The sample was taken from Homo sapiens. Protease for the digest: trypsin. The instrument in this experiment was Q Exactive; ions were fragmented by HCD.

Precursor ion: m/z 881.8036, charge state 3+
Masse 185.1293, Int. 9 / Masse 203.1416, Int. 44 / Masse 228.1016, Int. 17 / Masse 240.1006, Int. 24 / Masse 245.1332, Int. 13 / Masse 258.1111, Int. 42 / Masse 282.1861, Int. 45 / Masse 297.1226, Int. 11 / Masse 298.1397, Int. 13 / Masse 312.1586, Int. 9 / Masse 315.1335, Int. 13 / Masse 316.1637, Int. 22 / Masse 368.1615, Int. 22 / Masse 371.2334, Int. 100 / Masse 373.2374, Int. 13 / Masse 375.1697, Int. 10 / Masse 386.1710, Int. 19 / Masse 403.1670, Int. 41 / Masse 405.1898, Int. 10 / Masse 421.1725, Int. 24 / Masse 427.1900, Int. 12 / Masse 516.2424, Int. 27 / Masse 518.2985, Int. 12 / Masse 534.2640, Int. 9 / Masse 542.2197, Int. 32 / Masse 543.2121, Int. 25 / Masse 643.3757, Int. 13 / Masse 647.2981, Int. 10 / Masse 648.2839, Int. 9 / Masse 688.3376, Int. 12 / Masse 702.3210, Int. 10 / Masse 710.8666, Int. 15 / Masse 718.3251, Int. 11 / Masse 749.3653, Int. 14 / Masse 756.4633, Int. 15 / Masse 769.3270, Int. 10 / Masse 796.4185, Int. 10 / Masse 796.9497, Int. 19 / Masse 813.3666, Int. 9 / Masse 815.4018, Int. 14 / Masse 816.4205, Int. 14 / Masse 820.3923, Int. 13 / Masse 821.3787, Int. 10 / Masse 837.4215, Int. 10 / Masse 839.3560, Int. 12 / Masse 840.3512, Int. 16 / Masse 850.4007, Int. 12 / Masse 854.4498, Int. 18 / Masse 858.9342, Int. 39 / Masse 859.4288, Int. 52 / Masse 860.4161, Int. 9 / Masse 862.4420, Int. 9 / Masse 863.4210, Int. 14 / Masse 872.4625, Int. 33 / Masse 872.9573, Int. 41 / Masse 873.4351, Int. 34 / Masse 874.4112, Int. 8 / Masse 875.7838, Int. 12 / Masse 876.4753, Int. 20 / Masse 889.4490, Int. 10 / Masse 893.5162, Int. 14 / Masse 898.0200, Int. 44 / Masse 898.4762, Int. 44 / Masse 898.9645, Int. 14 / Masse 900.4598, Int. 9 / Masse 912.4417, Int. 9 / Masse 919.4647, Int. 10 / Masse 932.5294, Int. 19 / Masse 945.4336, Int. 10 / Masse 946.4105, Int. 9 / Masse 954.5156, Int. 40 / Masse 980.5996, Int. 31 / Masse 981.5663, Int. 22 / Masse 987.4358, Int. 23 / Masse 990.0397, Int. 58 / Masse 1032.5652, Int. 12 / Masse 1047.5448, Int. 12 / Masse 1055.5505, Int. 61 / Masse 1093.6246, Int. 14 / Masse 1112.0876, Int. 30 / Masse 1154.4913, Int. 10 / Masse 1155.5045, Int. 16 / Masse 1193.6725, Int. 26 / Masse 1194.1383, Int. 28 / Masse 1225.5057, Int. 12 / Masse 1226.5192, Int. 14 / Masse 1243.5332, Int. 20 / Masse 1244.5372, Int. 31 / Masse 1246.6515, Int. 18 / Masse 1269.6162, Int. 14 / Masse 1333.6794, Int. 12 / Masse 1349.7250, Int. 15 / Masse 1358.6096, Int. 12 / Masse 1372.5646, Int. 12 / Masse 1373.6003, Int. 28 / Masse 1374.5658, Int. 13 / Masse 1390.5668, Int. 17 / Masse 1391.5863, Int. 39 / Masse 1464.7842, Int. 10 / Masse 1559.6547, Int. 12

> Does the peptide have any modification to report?
The answer is no.

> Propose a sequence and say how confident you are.
- EQYLMAISDKDQQLSHLQNLIR (prob. 99%)

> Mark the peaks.
y5 at 643.38, y6 at 756.46, y7 at 893.52, y9 at 1093.62, y12 at 1464.78, y13^2 at 796.95, y14^2 at 854.45, y16^2 at 954.52, y17^2 at 990.04, y18^2 at 1055.55, y19^2 at 1112.09, b2 at 258.11, b3 at 421.17, b4 at 534.26, y15-NH3^2 at 889.45, b2-H2O at 240.10, b3-H2O at 403.17, b4-H2O at 516.24, b5-H2O at 647.30, b6-H2O at 718.33, p-H2O^3 at 875.78

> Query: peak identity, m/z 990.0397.
The peak at m/z 990.0397 belongs to y17^2, i.e. the last 17 residues (AISDKDQQLSHLQNLIR), charge 2+.

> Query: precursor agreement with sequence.
Calc. m/z 881.7902, error +15.2 ppm.

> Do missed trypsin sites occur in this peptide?
Yes; the enzyme missed 1, after K10.